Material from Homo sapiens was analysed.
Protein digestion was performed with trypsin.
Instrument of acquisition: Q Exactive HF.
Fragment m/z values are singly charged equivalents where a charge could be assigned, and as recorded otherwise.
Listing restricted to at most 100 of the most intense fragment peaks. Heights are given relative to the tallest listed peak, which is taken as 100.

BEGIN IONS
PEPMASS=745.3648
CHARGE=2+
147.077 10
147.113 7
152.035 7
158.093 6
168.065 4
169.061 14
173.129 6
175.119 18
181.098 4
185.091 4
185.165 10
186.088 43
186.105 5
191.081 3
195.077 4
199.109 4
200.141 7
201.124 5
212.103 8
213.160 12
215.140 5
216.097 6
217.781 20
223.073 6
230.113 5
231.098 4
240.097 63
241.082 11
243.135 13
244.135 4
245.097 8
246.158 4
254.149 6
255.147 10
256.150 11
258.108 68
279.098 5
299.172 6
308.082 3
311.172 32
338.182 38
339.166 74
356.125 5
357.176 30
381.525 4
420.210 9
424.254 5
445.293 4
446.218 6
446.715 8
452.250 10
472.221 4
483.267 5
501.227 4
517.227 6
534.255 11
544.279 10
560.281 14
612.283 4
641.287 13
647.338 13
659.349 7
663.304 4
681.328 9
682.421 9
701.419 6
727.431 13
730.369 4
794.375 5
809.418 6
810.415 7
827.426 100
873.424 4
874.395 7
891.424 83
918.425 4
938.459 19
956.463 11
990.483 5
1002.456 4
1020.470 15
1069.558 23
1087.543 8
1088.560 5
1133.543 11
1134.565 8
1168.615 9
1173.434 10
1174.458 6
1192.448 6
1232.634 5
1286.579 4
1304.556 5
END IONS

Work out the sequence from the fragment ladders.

Precursor m/z 745.3648, charge 2+, neutral mass 1488.715 Da.

y ions: C-terminus first, starting mass water plus a proton (19.018):
y1 147.113: +128.095 = K
y? 420.210: +273.097 = a gap (could be S + W, in either order)
y? 534.255: +114.045 = N
y? 647.338: +113.083 = L/I
y? 794.375: +147.037 = M(+15.99)
y? 891.424: +97.049 = P
y? 1020.470: +129.046 = E
y? 1133.543: +113.073 = L/I
The whole peptide (MH+) lies 356.18 above the last y ion, matching a stretch that the mass alone does not identify

b ions in order from the N-terminus, measured from a proton (1.007):
b2 258.108: +257.101 = a gap (could be A + W, or E + Q, in either order)
b3 357.176: +99.068 = V

The steps fix <257.101>VLEPM(+15.99)LN<273.097>K, where a mass stands for residues that they leave open. L stands for leucine or isoleucine, which have the same mass.

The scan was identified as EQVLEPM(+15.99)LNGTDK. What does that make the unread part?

257.101 Da is EQ, whose residues add up to 257.101.
273.097 Da is GTD, whose residues add up to 273.096.
Peptide mass: 1488.713 Da (calculated).

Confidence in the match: 0.99
Fragment annotation: 147.113 is y1 | 185.165 is int(VL-CO) | 213.160 is int(VL) | 215.140 is int(LE-CO) | 230.113 is a2 | 240.097 is b2-H2O | 241.082 is b2-NH3 | 243.135 is int(LE) | 245.097 is int(PM(+15.99)) | 258.108 is b2 | 339.166 is b3-H2O | 357.176 is b3 | 420.210 is y4 | 446.218 is y8++ | 452.250 is b4-H2O | 472.221 is int(PM(+15.99)LN) | 517.227 is y5-NH3 | 534.255 is y5 | 647.338 is y6 | 794.375 is y7 | 827.426 is y8-CH4SO | 873.424 is y8-H2O | 874.395 is y8-NH3 | 891.424 is y8 | 938.459 is b8-H2O | 1002.456 is y9-H2O | 1020.470 is y9 | 1069.558 is y10-CH4SO | 1133.543 is y10 | 1232.634 is y11